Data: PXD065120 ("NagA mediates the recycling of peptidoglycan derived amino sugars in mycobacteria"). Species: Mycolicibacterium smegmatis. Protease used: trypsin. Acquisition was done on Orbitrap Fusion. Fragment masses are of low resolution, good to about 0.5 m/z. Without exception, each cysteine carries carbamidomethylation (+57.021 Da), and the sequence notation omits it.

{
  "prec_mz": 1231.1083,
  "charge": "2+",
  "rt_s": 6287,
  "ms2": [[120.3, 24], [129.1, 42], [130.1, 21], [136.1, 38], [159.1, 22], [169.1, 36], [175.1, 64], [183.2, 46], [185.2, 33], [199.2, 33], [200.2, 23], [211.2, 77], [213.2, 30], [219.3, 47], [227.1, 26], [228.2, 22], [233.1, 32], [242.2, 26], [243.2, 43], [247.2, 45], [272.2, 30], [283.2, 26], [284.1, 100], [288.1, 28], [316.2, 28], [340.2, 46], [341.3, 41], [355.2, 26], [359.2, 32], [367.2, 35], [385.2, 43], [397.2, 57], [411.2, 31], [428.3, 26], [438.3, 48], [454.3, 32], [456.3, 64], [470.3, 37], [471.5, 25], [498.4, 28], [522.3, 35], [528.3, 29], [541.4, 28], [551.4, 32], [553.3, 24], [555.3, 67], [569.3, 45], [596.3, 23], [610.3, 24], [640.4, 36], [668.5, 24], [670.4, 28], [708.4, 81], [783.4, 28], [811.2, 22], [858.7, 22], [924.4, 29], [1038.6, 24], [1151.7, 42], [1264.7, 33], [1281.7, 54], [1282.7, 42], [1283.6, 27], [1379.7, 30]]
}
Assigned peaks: 175.1 is y1+ +R | 288.1 is y2+ +L | 522.3 is y4+ +FS | 708.4 is y6+ +GE | 924.4 is y8+ +TD | 1038.6 is y9+ +N | 1151.7 is y10+ +L | 1264.7 is y11+ +L | 1379.7 is y12+ +D | 211.2 is b2+ +LP | 397.2 is b4+ +AD | 498.4 is b5+ +T | 569.3 is b6+ +A | 668.5 is b7+ +V | 783.4 is b8+ +D | 551.4 is b6-H2O+ | 183.2 is a2+ | 470.3 is a5+ | 541.4 is a6+ | 640.4 is a7+ | 120.3 is immonium F
Possible peptides:
1) LPADTAVDAEVDLLNTDGEFSLR, 99%
Modified residues: none
Precursor error: +0.0 ppm
Share of listed intensity explained: 35%
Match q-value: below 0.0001
Protein: Uncharacterized protein (MSMEG_0447, A0QPM2)
Species: Mycolicibacterium smegmatis
Precursor neutral mass: 2460.202 Da
Residues whose order the peaks leave open: L1-P2, A3-D4, A9-V11, T16-D17, G18-E19, F20-S21